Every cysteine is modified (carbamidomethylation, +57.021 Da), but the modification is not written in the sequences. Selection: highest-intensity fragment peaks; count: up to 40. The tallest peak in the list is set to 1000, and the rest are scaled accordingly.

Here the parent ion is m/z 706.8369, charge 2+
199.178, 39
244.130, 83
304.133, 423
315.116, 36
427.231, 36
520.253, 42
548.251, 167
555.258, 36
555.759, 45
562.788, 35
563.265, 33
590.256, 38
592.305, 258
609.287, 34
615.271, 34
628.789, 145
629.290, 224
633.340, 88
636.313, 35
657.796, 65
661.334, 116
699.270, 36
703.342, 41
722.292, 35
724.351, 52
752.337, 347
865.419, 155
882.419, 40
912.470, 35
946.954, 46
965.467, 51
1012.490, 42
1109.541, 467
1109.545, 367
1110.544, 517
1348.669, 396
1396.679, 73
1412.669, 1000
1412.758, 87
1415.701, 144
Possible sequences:
* VGM(+15.99)PFICGPYAGK: 99%
Modified residues: oxidation on M3 | Chemical formula: C64H97N15O17S2 | Error: -2.5 ppm | Bond coverage: 6 of 12 | Protein match: Translation initiation factor IF-2 (infB, B2UQQ3) | Position in protein: 387-399 | Organism: Akkermansia muciniphila | Residues the ladder does not order: V1-G2, G8-K13
Peaks accounted for:
  304.133 b3
  520.253 a5
  548.251 b5
  592.305 y6
  628.789 y11^2
  633.340 a6
  661.334 b6
  752.337 y7
  865.419 y8
  1012.490 y9
  1109.545 y10
  1412.669 parent

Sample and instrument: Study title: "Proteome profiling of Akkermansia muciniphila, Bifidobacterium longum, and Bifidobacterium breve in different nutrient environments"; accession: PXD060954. The sample material stems from Akkermansia muciniphila ATCC BAA-835. Experimental condition: strain: ATCC BAA-835; treatment: monoculture; medium: BHI base medium; material: cell pellet; time: 24 h. Digestion: trypsin. Spectra from timsTOF Pro.